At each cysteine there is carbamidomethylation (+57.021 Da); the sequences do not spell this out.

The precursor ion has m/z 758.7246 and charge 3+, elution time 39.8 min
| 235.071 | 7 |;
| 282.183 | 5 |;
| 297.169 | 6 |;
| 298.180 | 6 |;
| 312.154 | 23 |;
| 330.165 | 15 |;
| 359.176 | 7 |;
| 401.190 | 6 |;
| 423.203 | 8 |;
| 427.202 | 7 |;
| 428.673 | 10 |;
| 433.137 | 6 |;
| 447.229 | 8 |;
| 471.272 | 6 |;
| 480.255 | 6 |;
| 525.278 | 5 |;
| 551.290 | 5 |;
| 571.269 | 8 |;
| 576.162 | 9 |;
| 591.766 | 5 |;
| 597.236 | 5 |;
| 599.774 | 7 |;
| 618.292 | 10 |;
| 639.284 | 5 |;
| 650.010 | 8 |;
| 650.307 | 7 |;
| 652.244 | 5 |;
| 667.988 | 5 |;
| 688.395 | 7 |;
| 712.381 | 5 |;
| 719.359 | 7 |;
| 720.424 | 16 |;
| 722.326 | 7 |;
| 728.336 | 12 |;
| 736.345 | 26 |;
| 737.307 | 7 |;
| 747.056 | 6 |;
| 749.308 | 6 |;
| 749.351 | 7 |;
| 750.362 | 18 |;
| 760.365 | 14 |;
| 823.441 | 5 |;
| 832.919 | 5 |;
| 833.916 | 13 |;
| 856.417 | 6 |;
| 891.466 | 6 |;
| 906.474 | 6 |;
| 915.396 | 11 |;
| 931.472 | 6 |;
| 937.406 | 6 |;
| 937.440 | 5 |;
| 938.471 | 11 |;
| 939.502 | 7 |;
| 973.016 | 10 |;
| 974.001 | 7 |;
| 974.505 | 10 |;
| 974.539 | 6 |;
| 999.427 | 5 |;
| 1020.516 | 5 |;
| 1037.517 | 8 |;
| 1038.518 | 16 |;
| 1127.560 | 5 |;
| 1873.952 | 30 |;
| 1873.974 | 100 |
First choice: LSEAPIATDQVEYHPYLSLK
Probability: 60%
Neutral mass: 2273.152 Da
Peak assignments:
1873.974  y16+
312.154  b3-H2O+
720.424  y6+
330.165  b3+
973.016  y17++
1037.517  y18++

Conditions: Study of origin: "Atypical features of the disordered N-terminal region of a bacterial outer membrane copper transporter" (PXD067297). The origin of the sample is Caulobacter vibrioides NA1000. Conditions of this sample: strain: NA1000; medium: PYE. The peptides come from proteins digested with trypsin. Spectra from timsTOF Pro.